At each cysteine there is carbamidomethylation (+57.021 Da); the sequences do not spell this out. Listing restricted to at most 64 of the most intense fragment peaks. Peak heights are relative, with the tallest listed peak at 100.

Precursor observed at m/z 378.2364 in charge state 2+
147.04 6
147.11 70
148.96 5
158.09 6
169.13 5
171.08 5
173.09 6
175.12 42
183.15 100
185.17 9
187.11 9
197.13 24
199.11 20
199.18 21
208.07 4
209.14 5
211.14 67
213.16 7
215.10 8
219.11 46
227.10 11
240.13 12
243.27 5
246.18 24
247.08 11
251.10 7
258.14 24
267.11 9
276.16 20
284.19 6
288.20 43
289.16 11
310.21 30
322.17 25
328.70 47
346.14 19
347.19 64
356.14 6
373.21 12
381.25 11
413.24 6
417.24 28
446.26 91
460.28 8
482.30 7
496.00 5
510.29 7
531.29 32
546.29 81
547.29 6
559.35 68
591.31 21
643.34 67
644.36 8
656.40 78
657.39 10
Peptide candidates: {"VPLVAEK": "fairly high, 90%"}
Chemical formula: C35H62N8O10
Calculated monoisotopic mass: 754.4589 Da
Matched intensity: 40%
Marked peaks: y1 (147.11) | y2 (276.16) | y3 (347.19) | y4 (446.26) | y5 (559.35) | y6 (656.40) | y6 2+ (328.70) | b2 (197.13) | b3 (310.21) | y2-H2O (258.14) | a2 (169.13) | int(LVA) (284.19) | int(PLVA) (381.25) | int(LVAE) (413.24) | int(PLVAE) (510.29)

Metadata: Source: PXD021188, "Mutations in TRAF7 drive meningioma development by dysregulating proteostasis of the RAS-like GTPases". Sample from Homo sapiens. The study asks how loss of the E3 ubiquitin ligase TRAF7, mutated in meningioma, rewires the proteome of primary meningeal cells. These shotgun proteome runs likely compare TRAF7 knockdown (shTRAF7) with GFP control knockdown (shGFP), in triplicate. Conditions of this sample: material: primary meningeal cells; extract: tryptic digest, total proteome. Digested with trypsin. Spectra were acquired on Q Exactive HF.